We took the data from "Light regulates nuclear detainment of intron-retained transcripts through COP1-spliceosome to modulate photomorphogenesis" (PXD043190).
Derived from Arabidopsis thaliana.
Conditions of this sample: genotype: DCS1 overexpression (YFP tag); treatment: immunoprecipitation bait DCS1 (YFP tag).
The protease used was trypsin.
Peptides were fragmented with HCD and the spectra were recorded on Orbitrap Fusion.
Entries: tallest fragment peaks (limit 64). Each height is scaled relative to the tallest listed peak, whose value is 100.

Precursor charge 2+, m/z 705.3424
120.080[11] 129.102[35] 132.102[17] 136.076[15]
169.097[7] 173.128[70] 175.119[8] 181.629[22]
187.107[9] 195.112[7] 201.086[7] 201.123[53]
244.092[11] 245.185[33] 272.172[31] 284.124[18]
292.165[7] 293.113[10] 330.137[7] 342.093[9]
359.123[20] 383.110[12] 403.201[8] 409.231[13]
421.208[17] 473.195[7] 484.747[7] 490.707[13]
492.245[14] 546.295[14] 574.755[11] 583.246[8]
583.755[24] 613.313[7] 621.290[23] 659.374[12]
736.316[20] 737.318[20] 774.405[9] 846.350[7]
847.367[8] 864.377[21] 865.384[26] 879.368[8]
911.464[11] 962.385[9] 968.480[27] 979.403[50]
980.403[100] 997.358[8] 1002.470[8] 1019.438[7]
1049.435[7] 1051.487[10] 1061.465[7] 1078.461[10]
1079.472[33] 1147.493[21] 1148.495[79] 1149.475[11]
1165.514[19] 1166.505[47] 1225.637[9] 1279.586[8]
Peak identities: y1 (132.10) | y2 (245.19) | b2 (292.17) | b3 (421.21) | b4 (492.25) | b5 (621.29) | b6 (736.32) | b7 (864.38) | b8 (979.40) | b9 (1078.46) | b10 (1165.51) | b10^2 (583.25) | b3-18 (403.20) | b7-18 (846.35) | b8-17 (962.39) | b10-18 (1147.49) | imm(Y) (136.08)
Ranking: {"KYEAEDQDVSLL": "almost certain"}
Calculated mass: 1408.6722 Da; Error: -1.4 ppm; Backbone bonds with an ion: 10 of 11; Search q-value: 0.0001; Neutral mass: 1408.670 Da; Termini: one end was not made by the enzyme; Order not fixed by the main ion series: K1-Y2